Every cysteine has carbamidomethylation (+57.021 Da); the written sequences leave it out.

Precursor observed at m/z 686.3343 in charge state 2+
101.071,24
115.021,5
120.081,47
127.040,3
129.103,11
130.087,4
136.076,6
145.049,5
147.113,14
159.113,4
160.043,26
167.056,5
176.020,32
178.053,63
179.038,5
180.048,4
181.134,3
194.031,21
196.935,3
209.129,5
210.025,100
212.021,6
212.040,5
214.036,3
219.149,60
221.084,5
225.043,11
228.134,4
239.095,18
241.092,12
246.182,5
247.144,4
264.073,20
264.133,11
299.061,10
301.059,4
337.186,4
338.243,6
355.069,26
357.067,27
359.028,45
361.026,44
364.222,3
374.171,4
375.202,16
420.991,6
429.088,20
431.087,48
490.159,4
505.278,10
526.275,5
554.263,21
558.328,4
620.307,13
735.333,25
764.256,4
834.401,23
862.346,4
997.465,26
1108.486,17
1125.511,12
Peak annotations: 147.113 -> y1, 246.182 -> y2, 505.278 -> y4, 620.307 -> y5, 735.333 -> y6, 834.401 -> y7, 997.465 -> y8, 247.144 -> b2, 375.202 -> b3, 129.103 -> y1-H2O, 130.087 -> y1-NH3, 554.263 -> y9-H2O++, 219.149 -> a2, 490.159 -> VDDC internal, 101.071 -> immonium Q, 120.081 -> immonium F, 136.076 -> immonium Y
Possible sequences:
1. FVQYVDDCVVK (99%)
PTMs: only the fixed ones
Formula: C62H94N14O19S
Precursor error: +0.0 ppm
Intensity explained: 32%
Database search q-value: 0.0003
Observed mass: 1370.654 Da

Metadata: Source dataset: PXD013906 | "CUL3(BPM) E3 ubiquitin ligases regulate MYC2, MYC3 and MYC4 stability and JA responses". Biological source: Arabidopsis thaliana. Seedlings ground in liquid nitrogen, lysed in Tris/NaCl/Triton buffer; GFP-BPM6 complexes immunoprecipitated with anti-GFP µMACS microbeads (anti-HA beads as negative control), eluted in SDS buffer; LC-MS/MS on Q Exactive. Sample conditions: material: seedlings; genotype: 35S:GFP-BPM6 overexpression; extract: co-immunoprecipitation. Enzyme: trypsin. Recorded on Q Exactive.